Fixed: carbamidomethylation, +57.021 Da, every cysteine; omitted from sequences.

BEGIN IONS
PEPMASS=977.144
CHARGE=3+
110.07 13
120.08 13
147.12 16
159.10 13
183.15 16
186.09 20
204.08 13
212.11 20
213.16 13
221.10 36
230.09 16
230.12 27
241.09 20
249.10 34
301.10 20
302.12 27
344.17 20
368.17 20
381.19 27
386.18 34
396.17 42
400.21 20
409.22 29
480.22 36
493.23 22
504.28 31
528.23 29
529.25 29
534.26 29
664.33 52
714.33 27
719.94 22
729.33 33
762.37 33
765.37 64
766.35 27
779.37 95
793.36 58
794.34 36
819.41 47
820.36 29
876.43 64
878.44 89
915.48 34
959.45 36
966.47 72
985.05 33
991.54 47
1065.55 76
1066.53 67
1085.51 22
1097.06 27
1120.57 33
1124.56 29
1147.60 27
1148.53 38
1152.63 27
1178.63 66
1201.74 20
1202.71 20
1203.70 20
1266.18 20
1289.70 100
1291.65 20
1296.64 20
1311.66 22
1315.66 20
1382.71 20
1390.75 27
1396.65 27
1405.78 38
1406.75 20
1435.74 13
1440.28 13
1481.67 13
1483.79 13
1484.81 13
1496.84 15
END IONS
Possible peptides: {"RNDFM(ox)LPNGSFTQNLLVFGNSWEVK": "90%"}
Modifications: oxidation on M5; Formula: C132H197N35O39S; Theoretical neutral mass: 2928.4229 Da; Share of listed intensity explained: 24%; Backbone bonds with an ion: 10 of 24; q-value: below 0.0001; Order taken from the database: R1-D3, F4-L6, P7-S10, F11-T12, N14-L15, N20-K25
Fragment matches: 120.08 [immonium F] | 368.17 [b3-H2O] | 386.18 [b3] | 762.37 [y6] | 793.36 [b6] | 819.41 [y7] | 876.43 [b15++] | 966.47 [y8] | 1065.55 [y9] | 1148.53 [b10] | 1178.63 [y10] | 1396.65 [b12] | 1405.78 [y12]

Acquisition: The sample was taken from Sus scrofa domesticus. Cleavage enzyme: trypsin. The peptides were measured on TripleTOF 5600.